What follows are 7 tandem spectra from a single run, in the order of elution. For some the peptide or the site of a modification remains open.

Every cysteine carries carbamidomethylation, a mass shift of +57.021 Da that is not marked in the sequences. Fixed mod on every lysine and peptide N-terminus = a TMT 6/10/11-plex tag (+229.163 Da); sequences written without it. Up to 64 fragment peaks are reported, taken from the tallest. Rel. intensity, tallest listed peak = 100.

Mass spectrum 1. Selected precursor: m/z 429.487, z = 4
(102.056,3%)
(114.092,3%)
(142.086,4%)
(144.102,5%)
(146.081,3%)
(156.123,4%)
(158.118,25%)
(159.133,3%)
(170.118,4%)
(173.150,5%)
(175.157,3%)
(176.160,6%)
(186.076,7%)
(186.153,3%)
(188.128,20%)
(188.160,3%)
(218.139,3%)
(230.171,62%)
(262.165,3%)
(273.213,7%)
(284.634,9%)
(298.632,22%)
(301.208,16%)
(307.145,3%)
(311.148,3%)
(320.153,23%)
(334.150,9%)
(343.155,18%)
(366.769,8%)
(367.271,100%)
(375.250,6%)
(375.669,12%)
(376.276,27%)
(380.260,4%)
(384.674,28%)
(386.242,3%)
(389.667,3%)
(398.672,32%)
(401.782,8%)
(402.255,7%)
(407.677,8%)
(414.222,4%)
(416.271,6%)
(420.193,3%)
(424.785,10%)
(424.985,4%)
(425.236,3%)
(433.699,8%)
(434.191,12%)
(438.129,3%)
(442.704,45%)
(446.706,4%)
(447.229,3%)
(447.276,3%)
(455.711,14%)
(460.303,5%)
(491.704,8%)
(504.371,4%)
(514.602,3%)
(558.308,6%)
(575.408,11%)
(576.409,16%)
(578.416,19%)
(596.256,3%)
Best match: AEQAEADKK, carrying a calcium ion in place of two protons (+37.947 Da) at an undetermined site (prob. 90%)
Ions assigned:
mz,ion
376.276,y1+
367.271,y2++
424.785,y3++
460.303,y4++
301.208,b1+
596.256,b3+
416.271,y3-NH3++
273.213,a1+
424.985,precursor-H2O++++
102.056,immonium E
230.171,cleaved tag
425.236,precursor-H2O++++ isotope

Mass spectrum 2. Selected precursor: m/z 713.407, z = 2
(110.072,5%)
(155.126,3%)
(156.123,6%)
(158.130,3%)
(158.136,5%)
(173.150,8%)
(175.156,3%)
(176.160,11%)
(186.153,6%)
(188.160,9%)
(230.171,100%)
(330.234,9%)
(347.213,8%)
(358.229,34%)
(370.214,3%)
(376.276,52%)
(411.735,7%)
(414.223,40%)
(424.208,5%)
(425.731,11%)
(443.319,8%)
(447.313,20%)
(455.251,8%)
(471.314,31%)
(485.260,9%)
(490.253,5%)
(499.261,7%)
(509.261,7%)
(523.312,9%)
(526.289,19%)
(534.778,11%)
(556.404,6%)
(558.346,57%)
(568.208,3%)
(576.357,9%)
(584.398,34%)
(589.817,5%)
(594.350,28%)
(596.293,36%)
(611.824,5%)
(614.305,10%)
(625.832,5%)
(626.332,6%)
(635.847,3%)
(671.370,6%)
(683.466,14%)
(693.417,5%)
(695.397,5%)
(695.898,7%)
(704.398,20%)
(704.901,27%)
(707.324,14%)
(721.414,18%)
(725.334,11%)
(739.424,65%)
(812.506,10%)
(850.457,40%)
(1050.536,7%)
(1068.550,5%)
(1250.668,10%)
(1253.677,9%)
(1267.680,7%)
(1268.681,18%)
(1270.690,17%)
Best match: QIIVEEAK with a calcium ion in place of two protons (+37.947 Da) (unlocalised) (prob. 90%)
Taxon: Mus musculus
Ions assigned:
mz,ion
376.276,y1+
447.313,y2+
576.357,y3+
358.229,b1+
471.314,b2+
584.398,b3+
683.466,b4+
850.457,b5+
1050.536,b7+
558.346,y3-H2O+
725.334,y4-H2O+
330.234,a1+
443.319,a2+
556.404,a3+
704.398,precursor-H2O++
230.171,cleaved tag
704.901,precursor-H2O++ isotope

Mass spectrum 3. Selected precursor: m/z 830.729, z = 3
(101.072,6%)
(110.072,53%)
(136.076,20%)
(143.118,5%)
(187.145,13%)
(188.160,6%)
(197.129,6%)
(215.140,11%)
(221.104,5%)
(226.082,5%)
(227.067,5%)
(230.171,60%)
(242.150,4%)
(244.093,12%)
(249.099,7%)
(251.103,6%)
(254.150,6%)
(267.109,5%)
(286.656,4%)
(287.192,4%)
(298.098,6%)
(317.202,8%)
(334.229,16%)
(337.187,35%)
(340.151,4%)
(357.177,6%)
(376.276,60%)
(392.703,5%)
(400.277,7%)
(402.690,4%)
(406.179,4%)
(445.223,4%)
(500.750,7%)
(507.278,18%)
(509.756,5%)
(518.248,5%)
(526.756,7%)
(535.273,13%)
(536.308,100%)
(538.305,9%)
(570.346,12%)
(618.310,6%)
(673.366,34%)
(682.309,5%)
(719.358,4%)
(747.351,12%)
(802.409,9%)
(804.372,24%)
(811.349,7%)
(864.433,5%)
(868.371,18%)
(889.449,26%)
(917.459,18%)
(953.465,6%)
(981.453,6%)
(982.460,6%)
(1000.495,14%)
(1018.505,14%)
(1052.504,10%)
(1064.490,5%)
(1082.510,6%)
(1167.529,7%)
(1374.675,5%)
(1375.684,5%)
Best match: SW(+31.99)M(+15.99)EGLTLQDYSEHCK (prob. 90%)
Chemical formula: C101[13C]8H166N24[15N]2O36S2 | Taxon: Mus musculus | Order taken from the database: L8-Q9
Ions assigned:
mz,ion
376.276,y1+
536.308,y2+
673.366,y3+
337.187,y3++
802.409,y4+
889.449,y5+
445.223,y5++
1052.504,y6+
526.756,y6++
1167.529,y7+
317.202,b1+
535.273,b2+
682.309,b3+
811.349,b4+
868.371,b5+
981.453,b6+
1082.510,b7+
392.703,y4-H2O++
518.248,y6-NH3++
618.310,b3-CH4SO+
747.351,b4-CH4SO+
804.372,b5-CH4SO+
917.459,b6-CH4SO+
1018.505,b7-CH4SO+
1064.490,b7-H2O+
1374.675,b10-CH4SO+
507.278,a2+
953.465,a6+
187.145,LT-CO internal
197.129,LT-H2O internal
215.140,LT internal
242.150,LQ internal
244.093,QD internal
249.099,EH-H2O internal
251.103,YS internal
267.109,EH internal
298.098,HC internal
357.177,LQD internal
101.072,immonium Q
110.072,immonium H
136.076,immonium Y
230.171,cleaved tag
982.460,b6+ isotope
1375.684,b10-CH4SO+ isotope

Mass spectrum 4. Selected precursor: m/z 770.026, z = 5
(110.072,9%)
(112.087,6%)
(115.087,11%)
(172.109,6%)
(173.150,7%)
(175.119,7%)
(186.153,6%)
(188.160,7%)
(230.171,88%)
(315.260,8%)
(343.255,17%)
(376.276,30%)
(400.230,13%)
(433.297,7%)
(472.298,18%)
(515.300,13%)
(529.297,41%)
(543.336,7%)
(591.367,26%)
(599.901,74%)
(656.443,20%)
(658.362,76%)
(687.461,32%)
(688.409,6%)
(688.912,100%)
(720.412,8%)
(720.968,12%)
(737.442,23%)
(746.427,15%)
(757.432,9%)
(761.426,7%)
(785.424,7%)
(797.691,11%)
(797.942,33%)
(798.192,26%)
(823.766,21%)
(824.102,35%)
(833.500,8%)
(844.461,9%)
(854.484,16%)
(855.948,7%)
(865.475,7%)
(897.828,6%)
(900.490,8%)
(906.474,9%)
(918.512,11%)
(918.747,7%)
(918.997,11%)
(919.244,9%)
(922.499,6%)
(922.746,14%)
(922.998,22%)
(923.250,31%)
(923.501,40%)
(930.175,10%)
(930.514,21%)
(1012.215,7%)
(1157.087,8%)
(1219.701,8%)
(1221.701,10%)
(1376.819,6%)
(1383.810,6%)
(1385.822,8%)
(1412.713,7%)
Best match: LEADVSGRPPPTMEWTKDGKELEGTGK isolated at M+1 (prob. 99%)
Chemical formula: C158[13C]16H282N38[15N]4O52S | Taxon: Mus musculus | Order taken from the database: G7-R8, P11-K17, G19-E21, G24-T25
Ions assigned:
mz,ion
376.276,y1+
433.297,y2+
591.367,y4+
720.412,y5+
833.500,y6+
1376.819,y9+
688.912,y9++
746.427,y10++
865.475,y17+++
897.828,y18+++
930.175,y19+++
343.255,b1+
472.298,b2+
543.336,b3+
658.362,b4+
757.432,b5+
844.461,b6+
529.297,b8++
785.424,b17+++
823.766,b18+++
315.260,a1+
400.230,VSGR internal
112.087,immonium R-NH3
230.171,cleaved tag
824.102,b18+++ isotope
930.514,y19+++ isotope

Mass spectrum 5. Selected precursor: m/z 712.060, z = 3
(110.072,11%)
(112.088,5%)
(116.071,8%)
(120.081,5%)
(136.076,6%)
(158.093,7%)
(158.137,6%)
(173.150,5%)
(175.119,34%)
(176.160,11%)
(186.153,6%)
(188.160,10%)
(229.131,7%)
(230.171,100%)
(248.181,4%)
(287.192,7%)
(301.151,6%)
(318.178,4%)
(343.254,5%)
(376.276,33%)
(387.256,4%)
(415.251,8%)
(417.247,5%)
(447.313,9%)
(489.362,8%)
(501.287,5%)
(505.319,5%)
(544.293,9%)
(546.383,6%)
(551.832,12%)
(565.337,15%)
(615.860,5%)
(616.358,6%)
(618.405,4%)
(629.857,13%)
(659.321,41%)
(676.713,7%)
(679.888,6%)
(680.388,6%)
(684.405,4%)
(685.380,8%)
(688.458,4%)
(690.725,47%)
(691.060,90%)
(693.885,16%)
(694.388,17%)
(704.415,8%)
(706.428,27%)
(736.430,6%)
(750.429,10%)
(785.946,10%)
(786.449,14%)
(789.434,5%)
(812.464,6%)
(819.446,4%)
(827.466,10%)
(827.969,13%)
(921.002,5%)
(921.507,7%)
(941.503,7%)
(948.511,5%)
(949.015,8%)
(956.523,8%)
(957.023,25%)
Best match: no confident match

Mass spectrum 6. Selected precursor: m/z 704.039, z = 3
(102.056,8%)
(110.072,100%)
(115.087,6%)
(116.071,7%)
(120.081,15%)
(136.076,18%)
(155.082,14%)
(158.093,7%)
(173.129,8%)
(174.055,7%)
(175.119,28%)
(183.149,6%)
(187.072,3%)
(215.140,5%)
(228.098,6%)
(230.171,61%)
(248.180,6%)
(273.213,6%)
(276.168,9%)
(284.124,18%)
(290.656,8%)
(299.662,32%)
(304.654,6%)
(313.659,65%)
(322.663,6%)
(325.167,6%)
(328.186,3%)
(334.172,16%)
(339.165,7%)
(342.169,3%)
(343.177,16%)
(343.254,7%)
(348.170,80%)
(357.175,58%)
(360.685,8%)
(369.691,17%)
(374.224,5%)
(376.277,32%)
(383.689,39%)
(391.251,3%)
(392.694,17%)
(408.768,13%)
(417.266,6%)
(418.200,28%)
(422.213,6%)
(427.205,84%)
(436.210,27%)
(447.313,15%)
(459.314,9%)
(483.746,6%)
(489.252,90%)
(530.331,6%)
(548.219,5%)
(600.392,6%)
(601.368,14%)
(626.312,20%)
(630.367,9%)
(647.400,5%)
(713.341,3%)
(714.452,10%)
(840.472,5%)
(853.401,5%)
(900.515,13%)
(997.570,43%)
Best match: GSDHSASLEPGELAE(+14.02)LVR (prob. 85%)
Chemical formula: C87[13C]4H149N24[15N]O32 | Taxon: Mus musculus | Order taken from the database: G1-S2, L8-E9, G11-E12, E15-V17
Ions assigned:
mz,ion
175.119,y1+
530.331,y4+
601.368,y5+
714.452,y6+
900.515,y8+
997.570,y9+
374.224,b2+
489.252,b3+
626.312,b4+
313.659,b4++
713.341,b5+
357.175,b5++
392.694,b6++
436.210,b7++
158.093,y1-NH3+
304.654,b4-H2O++
348.170,b5-H2O++
383.689,b6-H2O++
853.401,b7-H2O+
427.205,b7-H2O++
483.746,b8-H2O++
155.082,PG internal
187.072,GE internal
284.124,EPG internal
328.186,LAE(+14.02) internal
102.056,immonium E
110.072,immonium H
230.171,cleaved tag

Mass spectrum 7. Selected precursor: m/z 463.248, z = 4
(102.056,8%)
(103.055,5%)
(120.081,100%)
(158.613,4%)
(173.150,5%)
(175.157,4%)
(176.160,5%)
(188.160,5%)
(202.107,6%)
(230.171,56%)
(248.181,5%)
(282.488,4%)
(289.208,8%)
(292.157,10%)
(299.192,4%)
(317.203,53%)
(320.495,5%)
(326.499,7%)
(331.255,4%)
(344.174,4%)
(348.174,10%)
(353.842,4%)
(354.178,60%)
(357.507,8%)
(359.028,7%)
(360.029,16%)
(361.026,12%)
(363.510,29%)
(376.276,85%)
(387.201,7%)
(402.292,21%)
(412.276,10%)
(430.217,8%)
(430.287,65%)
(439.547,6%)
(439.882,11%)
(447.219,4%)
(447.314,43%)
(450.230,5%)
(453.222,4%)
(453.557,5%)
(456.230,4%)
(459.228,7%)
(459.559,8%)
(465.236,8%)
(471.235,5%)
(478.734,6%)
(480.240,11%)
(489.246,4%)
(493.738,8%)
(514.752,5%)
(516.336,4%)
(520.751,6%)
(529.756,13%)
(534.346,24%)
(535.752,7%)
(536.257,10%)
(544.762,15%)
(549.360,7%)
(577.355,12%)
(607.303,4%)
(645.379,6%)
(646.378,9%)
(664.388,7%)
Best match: SLFSSIGEVESAK with a potassium ion in place of a proton (+37.956 Da) (unlocalised) (prob. 90%)
Taxon: Mus musculus
Ions assigned:
mz,ion
376.276,y1+
447.314,y2+
534.346,y3+
465.236,y6++
493.738,y7++
317.203,b1+
430.287,b2+
577.355,b3+
664.388,b4+
516.336,y3-H2O+
456.230,y6-H2O++
412.276,b2-H2O+
646.378,b4-H2O+
289.208,a1+
402.292,a2+
549.360,a3+
102.056,immonium E
120.081,immonium F
230.171,cleaved tag

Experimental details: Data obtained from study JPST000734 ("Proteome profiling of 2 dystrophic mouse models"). Sample species: Mus musculus. Sample conditions: strain: C57BL/6 background; material: tibialis anterior muscle; health: mixed: healthy and Duchenne muscular dystrophy models; time: 80 weeks of age; multiplexed genotypes: wild type, mdx, mdx52 (3 mice each); fraction: IEF fraction 56. Proteins were subjected to digestion with trypsin. The instrument was Q Exactive, and the fragmentation method was HCD.